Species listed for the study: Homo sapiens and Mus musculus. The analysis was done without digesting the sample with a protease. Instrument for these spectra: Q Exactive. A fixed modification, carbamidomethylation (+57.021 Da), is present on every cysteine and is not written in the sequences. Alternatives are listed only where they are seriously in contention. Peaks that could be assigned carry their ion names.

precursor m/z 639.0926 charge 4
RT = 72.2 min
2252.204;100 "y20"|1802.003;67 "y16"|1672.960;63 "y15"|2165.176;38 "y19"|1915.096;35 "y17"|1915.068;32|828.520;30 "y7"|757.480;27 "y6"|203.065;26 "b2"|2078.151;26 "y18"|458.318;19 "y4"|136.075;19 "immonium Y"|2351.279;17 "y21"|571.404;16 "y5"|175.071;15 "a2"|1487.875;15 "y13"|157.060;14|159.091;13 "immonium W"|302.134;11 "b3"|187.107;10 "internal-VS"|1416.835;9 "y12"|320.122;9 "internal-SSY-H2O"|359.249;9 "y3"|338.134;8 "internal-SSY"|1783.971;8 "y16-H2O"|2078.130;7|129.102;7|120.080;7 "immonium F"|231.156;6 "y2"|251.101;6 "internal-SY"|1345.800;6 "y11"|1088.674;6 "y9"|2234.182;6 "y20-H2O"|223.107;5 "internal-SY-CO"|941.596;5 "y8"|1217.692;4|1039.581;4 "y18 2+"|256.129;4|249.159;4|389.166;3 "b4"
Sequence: SDVSSYLEGQAAKEFIAWLVKGR-(amid)
Estimated confidence: firm
PTMs: amidation on the C-terminus
Elemental formula: C116H181N31O34
Calculated monoisotopic mass: 2552.3387 Da
Precursor error: +1.0 ppm
Bond coverage: 18 of 22
Measured neutral mass: 2552.341 Da
Residues whose order the peaks leave open: S1-D2, G9-Q10, K13-E14, G22-R23